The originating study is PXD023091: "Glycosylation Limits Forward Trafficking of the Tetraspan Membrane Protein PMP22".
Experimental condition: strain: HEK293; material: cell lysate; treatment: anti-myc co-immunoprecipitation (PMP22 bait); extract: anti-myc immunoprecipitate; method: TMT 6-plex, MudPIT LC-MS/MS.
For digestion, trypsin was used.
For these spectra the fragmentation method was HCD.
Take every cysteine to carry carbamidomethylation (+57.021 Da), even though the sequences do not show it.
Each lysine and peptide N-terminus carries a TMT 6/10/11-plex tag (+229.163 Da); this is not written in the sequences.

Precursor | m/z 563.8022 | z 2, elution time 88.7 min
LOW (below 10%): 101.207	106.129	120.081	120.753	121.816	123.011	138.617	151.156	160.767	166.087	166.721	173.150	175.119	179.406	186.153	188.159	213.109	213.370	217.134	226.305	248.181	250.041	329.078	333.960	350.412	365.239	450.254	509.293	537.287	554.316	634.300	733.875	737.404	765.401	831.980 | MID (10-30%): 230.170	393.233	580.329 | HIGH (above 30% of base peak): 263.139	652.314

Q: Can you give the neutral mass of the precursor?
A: First m/z − 1.00728, then × 2: 1125.590 Da.

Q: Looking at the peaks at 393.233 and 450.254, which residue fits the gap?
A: For a gap of 57.021, the match is glycine (G), with residue mass 57.021.

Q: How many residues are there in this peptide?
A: Residue count: 8.

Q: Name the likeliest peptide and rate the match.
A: YGSDIVPF
Chance of being right: 99%
Close rivals: none found

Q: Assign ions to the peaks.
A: 120.081 is imm F | 166.087 is y1 | 230.170 is intact tag | 263.139 is y2 | 365.239 is a1 | 393.233 is b1 | 450.254 is b2 | 509.293 is a3 | 537.287 is b3 | 634.300 is b4-H2O | 652.314 is b4 | 737.404 is a5 | 765.401 is b5

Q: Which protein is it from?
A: X-ray repair cross-complementing protein 5 (XRCC5, P13010), residues 316 to 323.

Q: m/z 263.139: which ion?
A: That's y2 at m/z 263.139, in other words the last 2 residues (PF), charge 1+.